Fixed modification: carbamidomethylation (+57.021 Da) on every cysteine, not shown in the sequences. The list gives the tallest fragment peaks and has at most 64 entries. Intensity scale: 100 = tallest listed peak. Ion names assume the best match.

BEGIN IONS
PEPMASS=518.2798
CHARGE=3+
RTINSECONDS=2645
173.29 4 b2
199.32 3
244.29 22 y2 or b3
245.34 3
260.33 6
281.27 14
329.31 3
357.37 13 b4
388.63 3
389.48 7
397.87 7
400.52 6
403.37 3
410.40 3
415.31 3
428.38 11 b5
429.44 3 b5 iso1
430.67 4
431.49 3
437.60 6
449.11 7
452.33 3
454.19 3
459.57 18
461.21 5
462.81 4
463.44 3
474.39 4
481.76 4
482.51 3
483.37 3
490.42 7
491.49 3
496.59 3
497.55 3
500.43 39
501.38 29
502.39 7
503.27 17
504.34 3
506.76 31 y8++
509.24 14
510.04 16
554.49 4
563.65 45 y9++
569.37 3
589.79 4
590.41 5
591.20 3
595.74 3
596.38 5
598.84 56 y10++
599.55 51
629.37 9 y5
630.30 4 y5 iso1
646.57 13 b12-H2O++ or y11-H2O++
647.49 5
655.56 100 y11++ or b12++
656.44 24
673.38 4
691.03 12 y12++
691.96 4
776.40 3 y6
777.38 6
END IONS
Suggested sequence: DGALALHVFQTRPQ, probability 99%
Modified residues: none | Molecular formula: C69H109N21O20 | Calculated monoisotopic mass: 1551.8158 Da | Error: +1.2 ppm | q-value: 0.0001 | Protein's organism: Chlamydomonas reinhardtii

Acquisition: The sample was sourced from Chlamydomonas reinhardtii. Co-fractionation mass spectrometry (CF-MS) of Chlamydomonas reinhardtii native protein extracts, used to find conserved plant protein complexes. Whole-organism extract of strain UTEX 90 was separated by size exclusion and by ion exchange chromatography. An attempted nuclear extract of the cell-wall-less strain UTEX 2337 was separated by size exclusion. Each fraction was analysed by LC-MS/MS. Experimental condition: run type: fraction series; material: whole cells; fraction: 50. Protein digestion was performed with trypsin. MS/MS fragmentation: CID. The fragment scans are low resolution (about ±0.5 m/z).